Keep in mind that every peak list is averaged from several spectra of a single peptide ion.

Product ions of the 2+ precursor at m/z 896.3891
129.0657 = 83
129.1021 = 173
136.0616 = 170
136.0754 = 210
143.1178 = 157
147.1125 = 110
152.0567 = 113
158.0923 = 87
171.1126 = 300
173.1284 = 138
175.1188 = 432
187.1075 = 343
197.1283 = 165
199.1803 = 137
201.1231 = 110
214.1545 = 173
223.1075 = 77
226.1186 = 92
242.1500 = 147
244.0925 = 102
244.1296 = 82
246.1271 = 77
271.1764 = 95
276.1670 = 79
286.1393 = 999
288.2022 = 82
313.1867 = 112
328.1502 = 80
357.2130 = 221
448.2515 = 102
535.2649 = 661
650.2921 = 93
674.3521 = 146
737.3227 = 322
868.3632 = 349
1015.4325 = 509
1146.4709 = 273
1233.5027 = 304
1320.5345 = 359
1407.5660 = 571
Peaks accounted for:
143.1178 → a2
158.0923 → y1-NH3
171.1126 → b2
175.1188 → y1
187.1075 → internal-VS
271.1764 → y2-NH3
286.1393 → b3
288.2022 → y2
535.2649 → y4
650.2921 → y5
737.3227 → y6
868.3632 → y7
1015.4325 → y8
1146.4709 → y9
1233.5027 → y10
1320.5345 → y11
1407.5660 → y12
Candidate: LGDVSSSMFMSDSC[Carbamidomethyl]LR
Chance of being right: 99%
Calculated monoisotopic mass: 1790.7637 Da
Matched intensity: 67%
Backbone bonds with an ion: 13 of 15
Stretches of unproven order: L1-G2, S13-C14

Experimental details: The sample comes from Escherichia coli. Dissociation method: HCD.